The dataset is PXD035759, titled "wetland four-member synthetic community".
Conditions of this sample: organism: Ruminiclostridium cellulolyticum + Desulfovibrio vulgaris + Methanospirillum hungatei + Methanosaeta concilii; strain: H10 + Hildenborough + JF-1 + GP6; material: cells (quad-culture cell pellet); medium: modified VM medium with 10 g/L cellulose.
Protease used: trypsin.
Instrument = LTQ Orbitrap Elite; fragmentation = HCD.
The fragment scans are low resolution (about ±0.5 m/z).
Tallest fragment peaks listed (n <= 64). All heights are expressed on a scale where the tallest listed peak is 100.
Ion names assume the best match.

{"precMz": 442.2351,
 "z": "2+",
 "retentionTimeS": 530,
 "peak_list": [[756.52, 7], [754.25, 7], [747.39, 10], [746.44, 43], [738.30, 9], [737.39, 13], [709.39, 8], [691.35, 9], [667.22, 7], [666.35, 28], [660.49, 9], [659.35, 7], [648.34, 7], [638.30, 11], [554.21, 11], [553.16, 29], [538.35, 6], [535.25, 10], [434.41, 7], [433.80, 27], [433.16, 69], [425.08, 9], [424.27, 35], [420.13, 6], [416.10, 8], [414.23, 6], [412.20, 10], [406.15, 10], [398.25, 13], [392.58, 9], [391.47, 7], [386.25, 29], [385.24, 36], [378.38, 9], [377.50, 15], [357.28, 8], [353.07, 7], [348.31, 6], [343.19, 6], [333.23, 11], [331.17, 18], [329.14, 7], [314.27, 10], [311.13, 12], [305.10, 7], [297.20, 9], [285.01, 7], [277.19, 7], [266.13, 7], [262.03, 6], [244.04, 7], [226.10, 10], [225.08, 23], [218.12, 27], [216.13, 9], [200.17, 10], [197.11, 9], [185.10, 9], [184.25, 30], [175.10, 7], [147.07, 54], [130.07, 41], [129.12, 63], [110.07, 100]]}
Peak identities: 147.07 = y1, 218.12 = y2, 331.17 = y3, 266.13 = y5^2, 659.35 = y6, 746.44 = y7, 225.08 = b2, 353.07 = b3, 424.27 = b4, 553.16 = b5, 666.35 = b6, 737.39 = b7, 129.12 = y1-18, 200.17 = y2-18, 406.15 = b4-18, 535.25 = b5-18, 648.34 = b6-18, 197.11 = a2, 638.30 = a6, 709.39 = a7, 433.16 = precursor-18^2, 425.08 = b4 13C, 554.21 = b5 13C, 667.22 = b6 13C, 747.39 = y7 13C
Assignment: HSQAELAK
How sure: very high
PTMs: none; Molecular formula: C37H62N12O13; Explained intensity: 49%; Cleavages seen: 7 of 7; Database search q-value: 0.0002; Protein match: Phosphodiester glycosidase domain-containing protein (Ccel_2213, B8I4Q1); Measured neutral mass: 882.456 Da; Residues the ladder does not order: none